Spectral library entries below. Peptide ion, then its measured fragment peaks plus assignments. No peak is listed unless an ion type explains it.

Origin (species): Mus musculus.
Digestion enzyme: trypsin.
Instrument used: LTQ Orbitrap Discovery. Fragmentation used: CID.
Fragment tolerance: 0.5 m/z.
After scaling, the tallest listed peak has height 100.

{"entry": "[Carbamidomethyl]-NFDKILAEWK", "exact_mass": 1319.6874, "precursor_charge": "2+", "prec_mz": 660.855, "mass_to_charge": [291.10, 318.98, 333.26, 434.18, 444.38, 462.19, 533.16, 545.09, 575.41, 675.20, 759.49, 760.48, 788.49, 859.22, 887.23, 988.40, 989.44, 1002.38, 1003.43], "relInt": [21, 19, 100, 32, 28, 19, 57, 36, 25, 18, 43, 22, 21, 19, 25, 78, 23, 82, 41], "ion": ["a2", "b2", "y2", "b3", "y7++", "y3", "y4", "b4-NH3", "y9++", "b5", "y6", "y6 13C", "b6", "b7", "y7", "b8", "b8 13C", "y8", "y8 13C"]}
Chance of being right: 0.90